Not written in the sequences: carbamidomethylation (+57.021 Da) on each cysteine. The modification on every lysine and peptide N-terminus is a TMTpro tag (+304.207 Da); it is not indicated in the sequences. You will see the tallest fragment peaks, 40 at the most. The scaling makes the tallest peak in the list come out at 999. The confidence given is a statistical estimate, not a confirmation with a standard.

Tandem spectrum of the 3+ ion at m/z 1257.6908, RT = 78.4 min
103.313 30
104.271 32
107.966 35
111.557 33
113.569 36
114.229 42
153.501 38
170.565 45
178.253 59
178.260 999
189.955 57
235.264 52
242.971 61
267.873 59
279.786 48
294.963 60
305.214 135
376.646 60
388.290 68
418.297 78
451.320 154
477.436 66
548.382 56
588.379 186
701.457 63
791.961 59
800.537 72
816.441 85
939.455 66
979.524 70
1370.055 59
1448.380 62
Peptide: ICDFSNASKPQTIQESTGGIVEVLHK [90%]
Molecular formula: C147[13C]21H275N37[15N]6O51S; Share of listed intensity explained: 28%; Cleavages seen: 7 of 25; Protein: Peroxisomal multifunctional enzyme type 2 (Hsd17b4, P51660); Precursor neutral mass: 3770.051 Da; Order not fixed by the main ion series: C2-K9, P10-T12, I13-E22
Interpreted peaks:
y2	588.379
y1	451.320
intact tag	305.214
b9²⁺	816.441
b1	418.297
y4	800.537
b12²⁺	979.524
y3	701.457

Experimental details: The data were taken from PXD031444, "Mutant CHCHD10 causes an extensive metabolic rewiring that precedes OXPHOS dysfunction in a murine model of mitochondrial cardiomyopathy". Organism: Mus musculus. Experimental condition: material: heart. Digestion protease: trypsin. Mass spectrometer Orbitrap Fusion Lumos, fragmentation HCD.